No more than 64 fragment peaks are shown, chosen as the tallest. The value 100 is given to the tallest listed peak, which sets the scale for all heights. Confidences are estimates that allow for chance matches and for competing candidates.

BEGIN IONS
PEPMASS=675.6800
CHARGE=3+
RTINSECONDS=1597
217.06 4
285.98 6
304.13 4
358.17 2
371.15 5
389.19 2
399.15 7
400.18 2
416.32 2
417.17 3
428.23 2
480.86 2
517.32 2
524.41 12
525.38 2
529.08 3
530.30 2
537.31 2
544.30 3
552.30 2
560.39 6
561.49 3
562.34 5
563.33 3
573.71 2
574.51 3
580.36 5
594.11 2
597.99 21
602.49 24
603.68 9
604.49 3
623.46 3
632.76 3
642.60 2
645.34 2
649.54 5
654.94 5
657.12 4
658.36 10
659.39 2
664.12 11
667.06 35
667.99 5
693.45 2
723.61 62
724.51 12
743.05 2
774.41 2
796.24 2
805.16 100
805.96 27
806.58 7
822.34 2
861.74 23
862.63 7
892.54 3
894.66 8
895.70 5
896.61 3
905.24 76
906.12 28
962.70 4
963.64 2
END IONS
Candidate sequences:
1. TDSLYIEGVSERD[Carbamidomethyl]VRTK - 35%
2. TDSLYIEGVSE[Carbamidomethyl]RDVRTK - 15%
3. TDSLYIEGVSERDVRTK[Carbamidomethyl] - 5%
Same sequence; the site is what is uncertain.
Measured neutral mass: 2024.018 Da
Matched peaks, assuming the first: 602.49: y_10++ | 667.06: y_11++ | 723.61: y_12++ | 805.16: y_13++ | 861.74: y_14++ | 905.24: y_15++ | 962.70: y_16++ | 217.06: b_2+ | 304.13: b_3+ | 417.17: b_4+ | 580.36: b_5+ | 693.45: b_6+ | 597.99: b_11++ | 399.15: b_4-H2O+ | 562.34: b_5-H2O+ | 524.41: y_8++ or b_10-H2O++ | 658.36: y_5-NH3+ or y_11-NH3++ | 400.18: b_4-H2O+ iso1

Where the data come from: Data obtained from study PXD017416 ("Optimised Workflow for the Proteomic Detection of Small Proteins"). This one is from Bacillus subtilis subsp. subtilis str. 168. The protein sample was treated with trypsin for digestion. Precursor fragmentation: CID. MS2 resolution: low (0.5 m/z tolerance).